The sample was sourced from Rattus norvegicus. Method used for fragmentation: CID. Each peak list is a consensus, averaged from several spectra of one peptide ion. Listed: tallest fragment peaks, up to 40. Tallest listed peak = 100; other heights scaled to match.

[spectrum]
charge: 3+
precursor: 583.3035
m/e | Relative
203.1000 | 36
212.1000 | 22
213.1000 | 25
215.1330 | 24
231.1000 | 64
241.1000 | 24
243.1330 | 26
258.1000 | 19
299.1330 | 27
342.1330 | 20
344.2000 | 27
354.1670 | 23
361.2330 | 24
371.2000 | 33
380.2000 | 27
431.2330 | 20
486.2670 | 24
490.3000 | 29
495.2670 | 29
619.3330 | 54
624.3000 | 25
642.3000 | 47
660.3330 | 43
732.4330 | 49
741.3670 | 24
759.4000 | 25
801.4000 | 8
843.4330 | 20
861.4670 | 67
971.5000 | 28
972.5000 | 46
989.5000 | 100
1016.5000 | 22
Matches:
1. TELSQTVQELEETLK	high
Formula: C74H126N18O30
Matched intensity: 75%
Bonds covered: 8 of 14
From protein: Homer protein homolog 1 (Homer1, Q9Z214)
Residues: 259-273
Matched peaks: 203.10 is a2, 231.10 is b2, 243.13 is int(EL), 361.23 is y3, 371.20 is int(QEL), 431.23 is y7^2, 486.27 is y8-H2O^2, 490.30 is y4, 495.27 is y8^2, 619.33 is y5, 642.30 is b6-H2O, 660.33 is b6, 732.43 is y6, 741.37 is b7-H2O, 759.40 is b7, 843.43 is y7-H2O, 861.47 is y7, 971.50 is y8-H2O, 972.50 is y8-NH3, 989.50 is y8, 1016.50 is b9